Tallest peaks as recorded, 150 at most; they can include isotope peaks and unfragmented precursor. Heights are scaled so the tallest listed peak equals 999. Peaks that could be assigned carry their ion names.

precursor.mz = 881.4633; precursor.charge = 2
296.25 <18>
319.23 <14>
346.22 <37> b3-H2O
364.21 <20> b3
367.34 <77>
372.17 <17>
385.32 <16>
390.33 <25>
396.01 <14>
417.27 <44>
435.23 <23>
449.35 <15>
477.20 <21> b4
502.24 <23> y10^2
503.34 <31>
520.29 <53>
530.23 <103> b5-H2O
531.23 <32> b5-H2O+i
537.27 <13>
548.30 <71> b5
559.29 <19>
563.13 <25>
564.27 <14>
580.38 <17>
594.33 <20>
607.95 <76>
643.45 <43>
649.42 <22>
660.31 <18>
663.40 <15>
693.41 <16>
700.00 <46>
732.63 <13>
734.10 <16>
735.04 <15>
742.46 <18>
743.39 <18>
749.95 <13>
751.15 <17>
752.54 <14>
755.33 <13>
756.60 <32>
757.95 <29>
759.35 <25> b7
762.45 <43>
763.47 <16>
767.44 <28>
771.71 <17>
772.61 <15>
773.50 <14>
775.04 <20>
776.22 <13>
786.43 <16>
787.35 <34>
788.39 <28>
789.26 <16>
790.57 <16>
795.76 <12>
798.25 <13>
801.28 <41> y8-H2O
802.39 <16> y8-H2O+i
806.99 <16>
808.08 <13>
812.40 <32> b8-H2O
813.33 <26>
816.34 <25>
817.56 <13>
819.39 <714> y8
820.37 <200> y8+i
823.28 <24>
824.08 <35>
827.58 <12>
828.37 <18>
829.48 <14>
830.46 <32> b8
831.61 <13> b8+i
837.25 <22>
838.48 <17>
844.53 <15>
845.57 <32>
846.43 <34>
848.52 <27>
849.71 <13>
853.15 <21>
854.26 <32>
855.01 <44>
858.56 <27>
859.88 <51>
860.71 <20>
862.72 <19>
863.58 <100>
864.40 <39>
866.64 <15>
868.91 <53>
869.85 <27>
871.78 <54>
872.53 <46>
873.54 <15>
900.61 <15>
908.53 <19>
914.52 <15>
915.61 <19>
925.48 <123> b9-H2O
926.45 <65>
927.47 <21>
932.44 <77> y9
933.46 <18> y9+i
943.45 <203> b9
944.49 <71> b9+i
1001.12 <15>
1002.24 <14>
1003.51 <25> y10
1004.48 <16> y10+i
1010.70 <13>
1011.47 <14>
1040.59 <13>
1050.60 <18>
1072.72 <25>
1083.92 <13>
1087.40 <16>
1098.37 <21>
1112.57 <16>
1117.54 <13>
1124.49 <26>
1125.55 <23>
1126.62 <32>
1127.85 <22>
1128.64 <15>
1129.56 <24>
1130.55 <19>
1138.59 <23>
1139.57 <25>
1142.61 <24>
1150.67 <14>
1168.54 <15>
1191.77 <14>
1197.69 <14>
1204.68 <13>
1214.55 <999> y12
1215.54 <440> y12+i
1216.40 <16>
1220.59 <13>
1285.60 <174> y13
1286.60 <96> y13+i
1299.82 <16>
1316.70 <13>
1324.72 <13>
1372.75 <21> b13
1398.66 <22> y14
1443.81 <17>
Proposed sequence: YSILAPNAIPQGFADGK
Confidence: 99%
Alternatives: none in contention
Modifications: none
Error: +1.3 ppm
Measured neutral mass: 1760.912 Da
Order taken from the database: Y1-I3, P6-N7, P10-F13, A14-K17

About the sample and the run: The specimen is from Magallana gigas. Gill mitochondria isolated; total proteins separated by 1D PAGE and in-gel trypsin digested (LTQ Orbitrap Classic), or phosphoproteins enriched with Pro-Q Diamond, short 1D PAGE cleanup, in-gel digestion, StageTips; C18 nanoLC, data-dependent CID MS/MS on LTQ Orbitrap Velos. Sample details: material: gill mitochondria; extract: phosphoprotein-enriched mitochondrial proteins. The peptides come from proteins digested with trypsin. Expect fragment mass errors of up to 0.5 m/z.